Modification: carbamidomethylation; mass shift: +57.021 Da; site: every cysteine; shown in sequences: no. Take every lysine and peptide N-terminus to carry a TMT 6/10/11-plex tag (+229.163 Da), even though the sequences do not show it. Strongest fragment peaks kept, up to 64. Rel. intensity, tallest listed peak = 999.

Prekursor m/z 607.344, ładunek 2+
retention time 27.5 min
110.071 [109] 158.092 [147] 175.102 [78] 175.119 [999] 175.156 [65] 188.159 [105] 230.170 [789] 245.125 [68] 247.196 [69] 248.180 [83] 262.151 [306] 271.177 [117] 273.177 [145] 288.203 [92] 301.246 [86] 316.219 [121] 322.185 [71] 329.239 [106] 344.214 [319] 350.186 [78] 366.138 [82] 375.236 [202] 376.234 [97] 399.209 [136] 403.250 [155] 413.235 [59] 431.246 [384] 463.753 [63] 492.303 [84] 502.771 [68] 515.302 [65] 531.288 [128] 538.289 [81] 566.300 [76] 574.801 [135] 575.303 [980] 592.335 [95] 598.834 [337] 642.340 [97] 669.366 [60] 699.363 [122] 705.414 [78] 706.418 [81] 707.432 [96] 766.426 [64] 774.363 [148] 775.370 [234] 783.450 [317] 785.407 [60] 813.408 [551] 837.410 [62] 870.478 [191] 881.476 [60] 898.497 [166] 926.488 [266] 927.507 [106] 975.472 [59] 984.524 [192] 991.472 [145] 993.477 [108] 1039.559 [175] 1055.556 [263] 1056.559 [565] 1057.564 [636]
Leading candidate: NSPNGNLIR, 0.99
Share of listed intensity explained: 45%
Bonds covered: 7 of 8
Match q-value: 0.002
Ions assigned:
110.071 [109] [?] 158.092 [147] [y1-NH3] 175.102 [78] [?] 175.119 [999] [y1] 175.156 [65] [?] 188.159 [105] [?] 230.170 [789] [tag ion] 245.125 [68] [?] 247.196 [69] [?] 248.180 [83] [?] 262.151 [306] [?] 271.177 [117] [y2-NH3] 273.177 [145] [?] 288.203 [92] [y2] 301.246 [86] [?] 316.219 [121] [a1] 322.185 [71] [?] 329.239 [106] [?] 344.214 [319] [b1] 350.186 [78] [?] 366.138 [82] [?] 375.236 [202] [?] 376.234 [97] [?] 399.209 [136] [?] 403.250 [155] [a2] 413.235 [59] [b2-H2O] 431.246 [384] [b2] 463.753 [63] [?] 492.303 [84] [?] 502.771 [68] [?] 515.302 [65] [?] 531.288 [128] [?] 538.289 [81] [?] 566.300 [76] [?] 574.801 [135] [?] 575.303 [980] [?] 592.335 [95] [?] 598.834 [337] [precursor-NH3++] 642.340 [97] [b4] 669.366 [60] [y6-NH3] 699.363 [122] [b5] 705.414 [78] [?] 706.418 [81] [?] 707.432 [96] [?] 766.426 [64] [y7-NH3] 774.363 [148] [?] 775.370 [234] [?] 783.450 [317] [y7] 785.407 [60] [a6] 813.408 [551] [b6] 837.410 [62] [?] 870.478 [191] [y8] 881.476 [60] [?] 898.497 [166] [a7] 926.488 [266] [b7] 927.507 [106] [?] 975.472 [59] [?] 984.524 [192] [?] 991.472 [145] [?] 993.477 [108] [?] 1039.559 [175] [?] 1055.556 [263] [?] 1056.559 [565] [?] 1057.564 [636] [?]

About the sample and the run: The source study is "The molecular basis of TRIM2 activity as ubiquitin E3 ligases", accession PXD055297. Species in the dataset: Homo sapiens and Mus musculus. Sample conditions: method: TMT isobaric labelling, high pH reversed-phase fractionation, nanoLC-MS/MS DDA; fraction: fraction 7. Cleavage enzyme: trypsin. MS/MS fragmentation: HCD.